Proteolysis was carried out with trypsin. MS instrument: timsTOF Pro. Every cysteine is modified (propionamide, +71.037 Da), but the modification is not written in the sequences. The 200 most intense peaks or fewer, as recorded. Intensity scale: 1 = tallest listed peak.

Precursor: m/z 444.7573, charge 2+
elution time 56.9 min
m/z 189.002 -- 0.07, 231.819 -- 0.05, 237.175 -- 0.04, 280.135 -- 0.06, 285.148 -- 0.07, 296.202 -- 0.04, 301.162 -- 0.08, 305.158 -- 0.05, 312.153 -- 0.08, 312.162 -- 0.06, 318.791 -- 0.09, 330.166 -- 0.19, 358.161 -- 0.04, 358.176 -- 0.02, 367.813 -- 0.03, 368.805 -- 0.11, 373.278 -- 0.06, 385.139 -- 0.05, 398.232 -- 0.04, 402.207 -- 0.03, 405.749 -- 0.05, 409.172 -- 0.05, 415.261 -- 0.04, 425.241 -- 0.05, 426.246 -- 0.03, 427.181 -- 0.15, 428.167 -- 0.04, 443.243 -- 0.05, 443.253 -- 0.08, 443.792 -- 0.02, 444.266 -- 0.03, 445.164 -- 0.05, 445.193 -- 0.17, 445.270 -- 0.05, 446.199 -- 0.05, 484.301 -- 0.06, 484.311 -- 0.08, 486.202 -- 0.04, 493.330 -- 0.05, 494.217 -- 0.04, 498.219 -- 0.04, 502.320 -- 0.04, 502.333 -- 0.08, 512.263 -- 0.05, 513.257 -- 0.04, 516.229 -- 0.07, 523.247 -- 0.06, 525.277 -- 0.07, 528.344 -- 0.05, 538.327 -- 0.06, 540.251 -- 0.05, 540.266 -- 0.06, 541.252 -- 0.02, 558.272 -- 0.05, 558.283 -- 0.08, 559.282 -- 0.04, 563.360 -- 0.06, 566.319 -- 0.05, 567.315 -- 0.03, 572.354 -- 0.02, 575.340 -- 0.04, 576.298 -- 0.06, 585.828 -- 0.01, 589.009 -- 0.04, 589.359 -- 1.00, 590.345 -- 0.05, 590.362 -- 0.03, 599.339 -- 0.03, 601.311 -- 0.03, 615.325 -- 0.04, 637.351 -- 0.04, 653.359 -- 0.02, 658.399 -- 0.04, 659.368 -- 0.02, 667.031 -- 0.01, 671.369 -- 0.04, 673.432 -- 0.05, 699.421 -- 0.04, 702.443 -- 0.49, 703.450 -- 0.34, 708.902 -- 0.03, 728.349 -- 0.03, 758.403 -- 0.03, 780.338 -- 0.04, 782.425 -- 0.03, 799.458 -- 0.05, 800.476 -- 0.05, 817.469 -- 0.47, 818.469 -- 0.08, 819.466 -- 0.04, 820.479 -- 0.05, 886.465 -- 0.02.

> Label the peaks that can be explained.
373.278: y3
502.320: y4
589.359: y5
702.443: y6
817.469: y7
516.229: b5
484.311: y4-H2O
799.458: y7-H2O
498.219: b5-H2O
312.153: int LSE-H2O
330.166: int LSE
443.253: int LSEL
445.193: int DLSE
446.199: int DLSE isotope
590.362: y5 isotope
703.450: y6 isotope
818.469: y7 isotope
819.466: y7 2nd isotope

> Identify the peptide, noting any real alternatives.
ADLSELLK [almost certain, 99%]

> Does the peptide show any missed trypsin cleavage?
No, none.